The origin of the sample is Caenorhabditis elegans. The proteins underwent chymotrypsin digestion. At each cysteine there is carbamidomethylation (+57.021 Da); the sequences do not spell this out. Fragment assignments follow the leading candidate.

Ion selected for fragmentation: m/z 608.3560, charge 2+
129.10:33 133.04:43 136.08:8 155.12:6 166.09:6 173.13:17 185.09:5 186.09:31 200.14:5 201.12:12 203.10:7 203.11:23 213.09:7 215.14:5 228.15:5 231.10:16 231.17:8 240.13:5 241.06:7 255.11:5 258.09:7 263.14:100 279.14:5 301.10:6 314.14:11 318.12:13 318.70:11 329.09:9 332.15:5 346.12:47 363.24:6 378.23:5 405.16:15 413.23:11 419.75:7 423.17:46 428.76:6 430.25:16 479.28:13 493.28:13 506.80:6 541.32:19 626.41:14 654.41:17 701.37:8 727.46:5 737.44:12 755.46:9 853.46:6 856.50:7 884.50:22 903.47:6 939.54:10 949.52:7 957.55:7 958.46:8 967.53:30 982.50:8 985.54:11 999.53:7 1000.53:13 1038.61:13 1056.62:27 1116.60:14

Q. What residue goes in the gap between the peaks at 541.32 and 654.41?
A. Between the peaks lies a gap of 113.09, matching leucine or isoleucine (L/I), for which the residue mass is 113.08.

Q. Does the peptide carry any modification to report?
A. Negative.

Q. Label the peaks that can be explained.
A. 231.17 [y2+] | 228.15 [b2+] | 413.23 [b4+] | 541.32 [b5+] | 654.41 [b6+] | 755.46 [b7+] | 378.23 [b7++] | 884.50 [b8+] | 985.54 [b9+] | 493.28 [b9++] | 318.70 [b6-H2O++] | 737.44 [b7-H2O+] | 967.53 [b9-H2O+] | 626.41 [a6+] | 727.46 [a7+] | 856.50 [a8+] | 957.55 [a9+]

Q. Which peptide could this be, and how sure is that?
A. ARGQKITETVL
Conf.: 99%